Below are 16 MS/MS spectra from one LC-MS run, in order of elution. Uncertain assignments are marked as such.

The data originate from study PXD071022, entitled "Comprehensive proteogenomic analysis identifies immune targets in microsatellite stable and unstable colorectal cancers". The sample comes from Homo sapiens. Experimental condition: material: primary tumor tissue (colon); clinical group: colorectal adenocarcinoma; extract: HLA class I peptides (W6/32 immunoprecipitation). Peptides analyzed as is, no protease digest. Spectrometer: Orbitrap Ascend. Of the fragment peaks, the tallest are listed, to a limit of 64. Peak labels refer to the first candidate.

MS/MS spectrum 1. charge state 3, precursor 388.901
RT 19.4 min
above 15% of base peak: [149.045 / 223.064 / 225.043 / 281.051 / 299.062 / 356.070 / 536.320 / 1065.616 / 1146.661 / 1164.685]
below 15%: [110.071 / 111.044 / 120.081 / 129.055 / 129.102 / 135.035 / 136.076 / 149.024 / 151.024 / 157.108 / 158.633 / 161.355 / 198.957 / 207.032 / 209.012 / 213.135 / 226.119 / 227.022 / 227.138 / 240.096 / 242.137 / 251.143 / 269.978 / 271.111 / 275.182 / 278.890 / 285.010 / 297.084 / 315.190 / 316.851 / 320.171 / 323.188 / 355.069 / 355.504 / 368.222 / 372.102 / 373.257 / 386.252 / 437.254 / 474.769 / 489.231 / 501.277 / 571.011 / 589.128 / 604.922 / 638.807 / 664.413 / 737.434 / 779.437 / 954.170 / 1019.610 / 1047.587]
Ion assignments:
373.257,y3 +RVV
536.320,y4 +Y
664.413,y5 +K
779.437,y6 +D
386.252,b3 +RTK
501.277,b4 +D
251.143,b4++
315.190,b5++ +K
474.769,b7++ +YR
242.137,b4-H2O++
1164.685,precursor
136.076,imm Y
Peptide candidates: {"RTKDKYRVV": "strong, 90%"}
PTMs: none
Chemical formula: C51H89N17O14
Monoisotopic mass: 1163.6775 Da
Order not shown by the fragments: R1-K3

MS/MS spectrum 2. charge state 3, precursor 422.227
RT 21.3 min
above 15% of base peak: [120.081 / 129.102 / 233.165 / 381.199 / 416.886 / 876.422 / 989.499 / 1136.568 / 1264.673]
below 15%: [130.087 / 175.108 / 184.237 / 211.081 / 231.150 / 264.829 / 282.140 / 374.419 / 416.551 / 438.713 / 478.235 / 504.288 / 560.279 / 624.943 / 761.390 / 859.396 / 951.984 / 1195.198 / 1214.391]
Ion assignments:
876.422,y7
438.713,y7++
989.499,y8 +L
1136.568,y9 +F
504.288,b4
761.390,b6 +QE
381.199,b6++
129.102,y1-H2O
130.087,y1-NH3
859.396,y7-NH3
560.279,y9-NH3++
416.551,precursor-NH3+++
1264.673,precursor
120.081,imm F
Peptide candidates: {"KFLDQERSNK": "very strong, 98%"}
PTMs: none
Chemical formula: C54H89N17O18
Monoisotopic mass: 1263.6571 Da
Order not shown by the fragments: Q5-E6, R7-K10

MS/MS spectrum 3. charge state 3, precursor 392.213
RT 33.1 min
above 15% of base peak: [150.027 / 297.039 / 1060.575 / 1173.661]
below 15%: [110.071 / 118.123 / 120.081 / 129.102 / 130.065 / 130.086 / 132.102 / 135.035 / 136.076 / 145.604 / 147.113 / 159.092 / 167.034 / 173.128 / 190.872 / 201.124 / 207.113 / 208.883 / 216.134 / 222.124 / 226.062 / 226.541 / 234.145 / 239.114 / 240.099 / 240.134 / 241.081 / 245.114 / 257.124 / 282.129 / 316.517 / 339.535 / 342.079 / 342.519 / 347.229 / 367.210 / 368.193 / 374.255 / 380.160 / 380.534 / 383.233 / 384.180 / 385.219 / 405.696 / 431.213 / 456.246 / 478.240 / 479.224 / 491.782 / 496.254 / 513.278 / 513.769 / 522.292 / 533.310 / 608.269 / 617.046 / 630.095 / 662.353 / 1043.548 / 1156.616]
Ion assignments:
147.113,y1 +K
234.145,y2 +S
347.229,y3 +L
533.310,y4 +W
662.353,y5 +E
257.124,b2 +QQ
385.219,b3 +K
513.278,b4 +Q
129.102,y1-H2O
130.086,y1-NH3
216.134,y2-H2O
239.114,b2-H2O
240.099,b2-NH3
367.210,b3-H2O
368.193,b3-NH3
496.254,b4-NH3
405.696,b6-H2O++
159.092,imm W
Peptide candidates: {"QQKQEWLSK": "very strong, 99%"}
PTMs: none
Chemical formula: C52H83N15O16
Monoisotopic mass: 1173.6142 Da
Order not shown by the fragments: none

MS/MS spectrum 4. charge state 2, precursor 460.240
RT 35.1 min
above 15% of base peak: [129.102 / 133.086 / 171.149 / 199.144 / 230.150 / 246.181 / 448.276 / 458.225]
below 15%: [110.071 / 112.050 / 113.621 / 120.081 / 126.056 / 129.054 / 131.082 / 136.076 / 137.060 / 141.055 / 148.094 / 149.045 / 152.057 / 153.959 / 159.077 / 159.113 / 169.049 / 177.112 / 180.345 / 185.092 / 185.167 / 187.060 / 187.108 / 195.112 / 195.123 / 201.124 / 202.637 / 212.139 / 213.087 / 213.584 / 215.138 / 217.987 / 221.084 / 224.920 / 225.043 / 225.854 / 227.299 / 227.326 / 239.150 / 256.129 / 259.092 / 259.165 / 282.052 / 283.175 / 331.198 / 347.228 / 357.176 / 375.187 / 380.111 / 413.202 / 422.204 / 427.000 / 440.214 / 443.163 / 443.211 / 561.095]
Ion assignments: no ion series assigned
Peptide candidates: none found

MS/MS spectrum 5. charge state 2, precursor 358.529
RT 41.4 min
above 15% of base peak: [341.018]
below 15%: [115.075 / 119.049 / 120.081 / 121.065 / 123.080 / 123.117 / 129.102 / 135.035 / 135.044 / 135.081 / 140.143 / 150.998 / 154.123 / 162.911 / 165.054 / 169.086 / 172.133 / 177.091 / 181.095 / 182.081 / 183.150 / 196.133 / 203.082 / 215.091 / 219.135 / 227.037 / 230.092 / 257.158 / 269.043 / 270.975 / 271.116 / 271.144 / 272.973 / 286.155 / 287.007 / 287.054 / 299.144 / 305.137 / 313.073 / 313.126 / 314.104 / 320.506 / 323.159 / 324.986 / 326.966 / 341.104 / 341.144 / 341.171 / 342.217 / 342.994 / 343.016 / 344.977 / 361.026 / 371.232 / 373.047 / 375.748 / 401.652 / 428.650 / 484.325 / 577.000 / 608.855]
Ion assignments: no ion series assigned
Peptide candidates: no peptide assigned

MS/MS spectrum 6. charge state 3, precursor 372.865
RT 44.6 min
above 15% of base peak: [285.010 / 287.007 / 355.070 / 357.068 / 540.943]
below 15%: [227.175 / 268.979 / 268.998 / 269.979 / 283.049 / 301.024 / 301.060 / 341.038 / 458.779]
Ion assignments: no ion series assigned
Peptide candidates: unassigned

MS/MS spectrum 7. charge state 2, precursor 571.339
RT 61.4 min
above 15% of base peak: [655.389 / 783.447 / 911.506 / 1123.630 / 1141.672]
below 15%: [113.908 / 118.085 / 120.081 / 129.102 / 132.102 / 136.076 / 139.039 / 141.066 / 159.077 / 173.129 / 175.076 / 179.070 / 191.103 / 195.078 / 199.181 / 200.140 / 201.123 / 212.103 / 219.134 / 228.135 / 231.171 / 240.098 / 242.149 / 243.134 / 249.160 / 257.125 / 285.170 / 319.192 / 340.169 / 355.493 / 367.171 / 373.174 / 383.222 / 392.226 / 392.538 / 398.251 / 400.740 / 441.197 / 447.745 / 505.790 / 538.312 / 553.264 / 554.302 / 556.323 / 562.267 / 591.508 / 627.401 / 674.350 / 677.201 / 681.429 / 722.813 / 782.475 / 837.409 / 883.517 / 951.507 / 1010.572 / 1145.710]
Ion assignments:
132.102,y1 +I
231.171,y2 +V
285.170,b2 +RQ
398.251,b3 +L
556.323,b5 +GT
655.389,b6 +V
783.447,b7 +Q
392.226,b7++
911.506,b8 +Q
1010.572,b9 +V
505.790,b9++
538.312,b5-H2O
319.192,b6-H2O++
383.222,b7-H2O++
447.745,b8-NH3++
883.517,a8
1141.672,precursor
141.066,int. GT-H2O
159.077,int. GT
173.129,int. TV-CO
200.140,int. VQ-CO
201.123,int. TV
228.135,int. VQ
242.149,int. QL
257.125,int. QQ
Peptide candidates: {"RQLGTVQQVI": "very strong, 99%"}
PTMs: none
Chemical formula: C49H88N16O15
Monoisotopic mass: 1140.6615 Da
Order not shown by the fragments: R1-Q2, G4-T5

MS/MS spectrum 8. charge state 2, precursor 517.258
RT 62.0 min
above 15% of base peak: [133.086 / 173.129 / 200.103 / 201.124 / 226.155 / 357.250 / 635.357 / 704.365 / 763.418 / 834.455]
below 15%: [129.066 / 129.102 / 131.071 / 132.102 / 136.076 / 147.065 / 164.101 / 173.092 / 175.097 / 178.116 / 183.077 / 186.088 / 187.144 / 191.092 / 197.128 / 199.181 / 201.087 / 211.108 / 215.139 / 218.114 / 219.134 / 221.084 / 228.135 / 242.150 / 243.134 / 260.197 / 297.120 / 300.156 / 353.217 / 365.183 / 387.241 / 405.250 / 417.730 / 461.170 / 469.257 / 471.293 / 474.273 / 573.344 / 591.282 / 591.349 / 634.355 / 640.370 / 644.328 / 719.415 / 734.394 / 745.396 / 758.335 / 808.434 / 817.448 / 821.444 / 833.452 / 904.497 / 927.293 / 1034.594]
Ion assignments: no ion series assigned
Peptide candidates: no peptide assigned

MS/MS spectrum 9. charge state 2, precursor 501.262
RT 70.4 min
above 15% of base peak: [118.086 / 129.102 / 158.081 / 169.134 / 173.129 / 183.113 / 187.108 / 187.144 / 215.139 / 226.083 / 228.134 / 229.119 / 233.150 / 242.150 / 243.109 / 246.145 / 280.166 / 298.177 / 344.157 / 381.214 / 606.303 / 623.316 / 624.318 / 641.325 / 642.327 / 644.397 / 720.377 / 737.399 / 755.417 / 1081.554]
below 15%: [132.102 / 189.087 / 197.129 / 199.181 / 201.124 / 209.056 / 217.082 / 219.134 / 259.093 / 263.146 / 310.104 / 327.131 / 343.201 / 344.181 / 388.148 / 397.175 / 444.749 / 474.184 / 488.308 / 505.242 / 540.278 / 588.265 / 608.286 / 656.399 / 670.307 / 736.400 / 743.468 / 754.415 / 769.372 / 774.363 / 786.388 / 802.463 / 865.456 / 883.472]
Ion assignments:
132.102,y1 +L
233.150,y2 +T
656.399,y6
217.082,b2 +SE
474.184,b4 +EQ
670.307,b6 +PV
769.372,b7 +V
215.139,y2-H2O
189.087,a2
Peptide candidates: {"SEEQPVVTL": "strong, 90%", "ISPEENVTL": "very weak, 5%"}
PTMs: none
Chemical formula: C43H72N10O17
Monoisotopic mass: 1000.5077 Da
Order not shown by the fragments: S1-E2, P5-V6
Further peaks fit a co-eluting peptide: NQTPVTLQV (2+, m/z 500.28): y1 118.086, b2 243.109, y2 246.145, b3 344.157, b5 540.278, b6 641.325, b7 754.415

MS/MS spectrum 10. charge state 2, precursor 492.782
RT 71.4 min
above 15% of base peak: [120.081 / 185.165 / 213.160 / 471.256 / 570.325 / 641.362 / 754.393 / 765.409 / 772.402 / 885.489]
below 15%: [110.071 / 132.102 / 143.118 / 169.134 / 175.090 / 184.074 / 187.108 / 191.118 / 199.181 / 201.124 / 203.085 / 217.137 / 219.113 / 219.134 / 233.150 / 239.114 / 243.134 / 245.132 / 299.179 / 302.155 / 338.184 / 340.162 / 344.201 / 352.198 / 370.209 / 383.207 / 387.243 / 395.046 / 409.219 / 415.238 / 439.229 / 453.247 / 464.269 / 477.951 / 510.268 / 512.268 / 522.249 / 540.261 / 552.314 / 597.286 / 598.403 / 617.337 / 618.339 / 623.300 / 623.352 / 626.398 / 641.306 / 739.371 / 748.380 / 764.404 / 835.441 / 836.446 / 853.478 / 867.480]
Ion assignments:
132.102,y1 +L
233.150,y2 +T
370.209,y3 +H
471.256,y4 +T
570.325,y5 +V
641.362,y6 +A
772.402,y7 +M
885.489,y8 +L
213.160,b2 +VL
344.201,b3 +M
415.238,b4 +A
352.198,y3-H2O
453.247,y4-H2O
552.314,y5-H2O
623.352,y6-H2O
754.393,y7-H2O
867.480,y8-H2O
185.165,a2
387.243,a4
175.090,int. MA-CO
201.124,int. VT
203.085,int. MA
217.137,int. LM-CO
239.114,int. TH
245.132,int. LM
302.155,int. MAV
338.184,int. VTH
340.162,int. THT
409.219,int. AVTH
439.229,int. VTHT
110.071,imm H
Peptide candidates: {"VLMAVTHTL": "very strong, 99%"}
PTMs: none
Chemical formula: C44H77N11O12S
Monoisotopic mass: 983.5474 Da
Order not shown by the fragments: none

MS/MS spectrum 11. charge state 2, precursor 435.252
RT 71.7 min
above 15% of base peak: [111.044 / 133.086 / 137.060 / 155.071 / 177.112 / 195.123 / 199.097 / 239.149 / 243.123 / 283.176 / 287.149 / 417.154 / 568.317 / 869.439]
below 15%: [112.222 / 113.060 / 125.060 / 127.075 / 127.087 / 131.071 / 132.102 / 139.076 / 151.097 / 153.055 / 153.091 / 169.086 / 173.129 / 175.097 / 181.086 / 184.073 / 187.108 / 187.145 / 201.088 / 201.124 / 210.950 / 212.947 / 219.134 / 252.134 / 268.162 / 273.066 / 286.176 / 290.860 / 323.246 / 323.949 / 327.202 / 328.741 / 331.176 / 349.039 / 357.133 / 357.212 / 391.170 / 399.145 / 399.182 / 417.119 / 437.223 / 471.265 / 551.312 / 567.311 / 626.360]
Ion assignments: no ion series assigned
Peptide candidates: none found

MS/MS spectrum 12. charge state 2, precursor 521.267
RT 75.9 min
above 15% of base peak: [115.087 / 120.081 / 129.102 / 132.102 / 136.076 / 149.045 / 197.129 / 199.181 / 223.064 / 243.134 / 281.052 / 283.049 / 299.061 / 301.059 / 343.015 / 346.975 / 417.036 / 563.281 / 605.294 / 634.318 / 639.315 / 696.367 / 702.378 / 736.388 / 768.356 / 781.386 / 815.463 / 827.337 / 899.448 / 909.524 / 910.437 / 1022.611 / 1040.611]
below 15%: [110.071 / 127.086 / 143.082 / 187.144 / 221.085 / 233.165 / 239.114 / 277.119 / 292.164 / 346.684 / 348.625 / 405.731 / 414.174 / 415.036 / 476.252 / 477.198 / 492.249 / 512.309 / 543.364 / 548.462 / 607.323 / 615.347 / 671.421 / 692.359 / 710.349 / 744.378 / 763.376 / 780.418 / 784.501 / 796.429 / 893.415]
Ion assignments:
132.102,y1 +I
736.388,y6
899.448,y7 +Y
143.082,b2 +AA
563.281,b5 +YKE
634.318,b6 +A
781.386,b7 +F
910.437,b8 +E
243.134,y2-H2O
763.376,b7-H2O
893.415,b8-NH3
115.087,a2
476.252,int. KEAF
477.198,int. EAFE
120.081,imm F
136.076,imm Y
Peptide candidates: {"AAYKEAFEI": "strong, 95%"}
PTMs: none
Chemical formula: C49H72N10O15
Monoisotopic mass: 1040.5179 Da
Order not shown by the fragments: K4-E5

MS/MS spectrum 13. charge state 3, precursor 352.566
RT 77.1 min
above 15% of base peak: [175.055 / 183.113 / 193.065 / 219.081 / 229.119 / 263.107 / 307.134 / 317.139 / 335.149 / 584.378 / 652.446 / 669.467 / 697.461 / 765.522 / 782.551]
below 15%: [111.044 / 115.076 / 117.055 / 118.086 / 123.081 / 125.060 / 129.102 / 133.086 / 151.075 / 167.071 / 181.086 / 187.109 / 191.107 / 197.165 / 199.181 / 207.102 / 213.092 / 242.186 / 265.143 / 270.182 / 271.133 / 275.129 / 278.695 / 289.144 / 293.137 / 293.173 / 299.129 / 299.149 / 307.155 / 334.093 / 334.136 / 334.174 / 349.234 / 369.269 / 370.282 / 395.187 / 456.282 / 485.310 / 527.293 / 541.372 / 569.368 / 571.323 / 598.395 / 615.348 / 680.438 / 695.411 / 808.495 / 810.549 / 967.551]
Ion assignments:
118.086,y1 +V
242.186,b2 +KL
370.282,b3 +K
485.310,b4 +D
584.378,b5 +V
697.461,b6 +L
349.234,b6++
810.549,b7 +L
229.119,y2-NH3
680.438,b6-NH3
669.467,a6
782.551,a7
Peptide candidates: {"KLKDVLLQV": "very strong, 99%"}
PTMs: none
Chemical formula: C49H90N12O13
Monoisotopic mass: 1054.6750 Da
Order not shown by the fragments: K1-L2

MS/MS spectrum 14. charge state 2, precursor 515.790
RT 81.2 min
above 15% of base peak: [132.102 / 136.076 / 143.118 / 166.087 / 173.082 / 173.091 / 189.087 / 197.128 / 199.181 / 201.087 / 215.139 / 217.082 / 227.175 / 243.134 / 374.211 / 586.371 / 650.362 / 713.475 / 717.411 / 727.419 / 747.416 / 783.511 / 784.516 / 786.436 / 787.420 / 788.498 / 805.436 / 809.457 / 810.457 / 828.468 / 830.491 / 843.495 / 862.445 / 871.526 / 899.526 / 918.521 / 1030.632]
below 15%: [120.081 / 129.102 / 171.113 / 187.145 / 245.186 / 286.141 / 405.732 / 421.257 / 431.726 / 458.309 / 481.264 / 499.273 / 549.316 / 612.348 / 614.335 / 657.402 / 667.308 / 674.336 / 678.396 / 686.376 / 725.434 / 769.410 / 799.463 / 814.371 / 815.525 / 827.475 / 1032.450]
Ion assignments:
132.102,y1 +L
458.309,y4 +AVR
586.371,y5 +Q
717.411,y6 +M
830.491,y7 +I
201.087,b2 +AE
173.091,a2
Peptide candidates: {"AEIMQAVRL": "strong, 90%"}
PTMs: none
Chemical formula: C44H79N13O13S
Monoisotopic mass: 1029.5641 Da
Order not shown by the fragments: A1-E2, A6-R8
Further peaks fit a co-eluting peptide: GLDPTQFRV (2+, m/z 516.78): b2 171.113, b3 286.141, y3 421.257, y4 549.316, y5 650.362, y6 747.416, y7 862.445

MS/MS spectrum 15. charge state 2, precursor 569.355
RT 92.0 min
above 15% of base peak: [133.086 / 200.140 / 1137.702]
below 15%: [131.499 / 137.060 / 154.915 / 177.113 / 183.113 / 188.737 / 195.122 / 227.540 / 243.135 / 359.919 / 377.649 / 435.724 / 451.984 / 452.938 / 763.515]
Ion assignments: no ion series assigned
Peptide candidates: not identified

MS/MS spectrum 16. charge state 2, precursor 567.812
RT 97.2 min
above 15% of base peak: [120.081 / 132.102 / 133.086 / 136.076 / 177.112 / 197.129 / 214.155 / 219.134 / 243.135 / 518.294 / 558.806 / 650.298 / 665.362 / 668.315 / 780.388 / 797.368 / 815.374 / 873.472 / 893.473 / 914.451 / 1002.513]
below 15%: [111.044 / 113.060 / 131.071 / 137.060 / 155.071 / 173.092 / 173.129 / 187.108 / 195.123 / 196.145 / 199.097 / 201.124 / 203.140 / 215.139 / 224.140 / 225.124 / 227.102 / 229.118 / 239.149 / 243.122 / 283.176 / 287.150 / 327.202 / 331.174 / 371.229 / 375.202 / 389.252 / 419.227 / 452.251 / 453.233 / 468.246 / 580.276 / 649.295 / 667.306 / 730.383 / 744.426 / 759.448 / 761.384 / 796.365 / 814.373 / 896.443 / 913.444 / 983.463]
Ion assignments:
132.102,y1 +L
389.252,y3 +RT
518.294,y4 +E
665.362,y5 +F
780.388,y6 +D
893.473,y7 +L
215.139,y2-H2O
224.140,b2-H2O
225.124,b2-NH3
452.251,b4-H2O
453.233,b4-NH3
214.155,a2
558.806,precursor-H2O++
120.081,imm F
Peptide candidates: {"QLLDFERTL": "very strong, 99%"}
PTMs: none
Chemical formula: C51H83N13O16
Monoisotopic mass: 1133.6081 Da
Order not shown by the fragments: Q1-L2, R7-T8
Further peaks fit a co-eluting peptide: HEEALSFVSL (2+, m/z 566.29): y2 219.134, b5 580.276, b6 667.306, b7 814.373, b8 913.444